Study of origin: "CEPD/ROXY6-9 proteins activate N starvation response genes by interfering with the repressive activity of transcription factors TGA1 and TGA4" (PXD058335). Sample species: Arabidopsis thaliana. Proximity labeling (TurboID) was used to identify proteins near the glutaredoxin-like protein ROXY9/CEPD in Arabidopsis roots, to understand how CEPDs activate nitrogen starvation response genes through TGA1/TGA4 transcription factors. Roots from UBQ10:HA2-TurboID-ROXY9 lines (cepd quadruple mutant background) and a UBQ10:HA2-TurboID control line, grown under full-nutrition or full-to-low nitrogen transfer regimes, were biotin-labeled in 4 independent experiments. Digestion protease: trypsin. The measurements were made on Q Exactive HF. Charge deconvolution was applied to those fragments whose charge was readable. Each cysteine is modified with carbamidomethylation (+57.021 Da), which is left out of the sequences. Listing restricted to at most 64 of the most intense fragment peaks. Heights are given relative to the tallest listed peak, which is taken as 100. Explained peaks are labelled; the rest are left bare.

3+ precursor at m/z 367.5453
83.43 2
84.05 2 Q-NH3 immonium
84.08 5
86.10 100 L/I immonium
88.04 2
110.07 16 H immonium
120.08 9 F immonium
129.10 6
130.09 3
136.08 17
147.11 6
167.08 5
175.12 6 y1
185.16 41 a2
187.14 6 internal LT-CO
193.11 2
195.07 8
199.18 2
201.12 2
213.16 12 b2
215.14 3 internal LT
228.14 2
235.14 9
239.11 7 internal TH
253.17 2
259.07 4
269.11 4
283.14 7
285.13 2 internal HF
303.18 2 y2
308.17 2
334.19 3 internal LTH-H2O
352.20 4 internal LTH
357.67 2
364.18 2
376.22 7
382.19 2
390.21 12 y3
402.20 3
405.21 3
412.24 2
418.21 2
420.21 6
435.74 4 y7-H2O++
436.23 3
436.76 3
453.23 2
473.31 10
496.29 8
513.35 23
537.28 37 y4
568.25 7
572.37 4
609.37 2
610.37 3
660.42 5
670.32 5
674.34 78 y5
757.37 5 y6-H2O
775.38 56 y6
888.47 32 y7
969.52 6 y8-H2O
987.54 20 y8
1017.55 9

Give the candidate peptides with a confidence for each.
IVLTHFSQR
ID confidence: 99%

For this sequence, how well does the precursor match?
The calculated m/z equals 367.5452; accordingly, the error equals +0.2 ppm.